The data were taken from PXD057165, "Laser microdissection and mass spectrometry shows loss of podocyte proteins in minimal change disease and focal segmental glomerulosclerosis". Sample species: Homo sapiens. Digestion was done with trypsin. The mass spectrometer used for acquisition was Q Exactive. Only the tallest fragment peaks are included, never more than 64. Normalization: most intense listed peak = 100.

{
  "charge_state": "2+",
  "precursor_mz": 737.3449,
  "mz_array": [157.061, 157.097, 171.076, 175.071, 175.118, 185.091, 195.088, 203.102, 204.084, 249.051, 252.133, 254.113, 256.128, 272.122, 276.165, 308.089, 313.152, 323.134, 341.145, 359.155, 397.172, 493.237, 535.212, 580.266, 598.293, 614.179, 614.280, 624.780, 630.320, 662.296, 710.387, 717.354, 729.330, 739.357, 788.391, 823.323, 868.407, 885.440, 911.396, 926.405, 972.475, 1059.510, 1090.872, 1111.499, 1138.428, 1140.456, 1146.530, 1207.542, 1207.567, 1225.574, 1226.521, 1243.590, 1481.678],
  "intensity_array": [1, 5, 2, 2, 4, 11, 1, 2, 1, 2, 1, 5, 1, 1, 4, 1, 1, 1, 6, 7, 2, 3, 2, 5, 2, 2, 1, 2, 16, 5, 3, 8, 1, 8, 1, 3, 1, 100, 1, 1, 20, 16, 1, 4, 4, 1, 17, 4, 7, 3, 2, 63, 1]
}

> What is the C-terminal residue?
Arginine, i.e. R.

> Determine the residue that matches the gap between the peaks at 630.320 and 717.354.
Here the gap is 87.034, a match for serine (S) with its residue mass of 87.032.

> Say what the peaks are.
175.118 y1
276.165 y2
630.320 y5
717.354 y6
788.391 y7
885.440 y8
972.475 y9
1059.510 y10
1146.530 y11
1243.590 y12
868.407 y8-17
1225.574 y12-18
397.172 b4-18
203.102 a2
157.061 internal SS-18
157.097 internal PS-28
175.071 internal SS
185.091 internal PS
254.113 internal PSS-18
256.128 internal SPA
272.122 internal PSS
313.152 internal SPQ
341.145 internal QET-18
359.155 internal QET

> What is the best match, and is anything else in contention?
ETPSSSPASPQETR
Assignment confidence: near certain, 99%

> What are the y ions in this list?
y1, y2, y5, y6, y7, y8, y9, y10, y11 and y12.

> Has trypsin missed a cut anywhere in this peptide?
No site was missed.

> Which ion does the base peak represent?
The ion at m/z 885.440 is y8, corresponding to the last 8 residues (PASPQETR), charge 1+.

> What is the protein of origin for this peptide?
Sorbin and SH3 domain-containing protein 1 (SORBS1, Q9BX66), residues 81 to 94.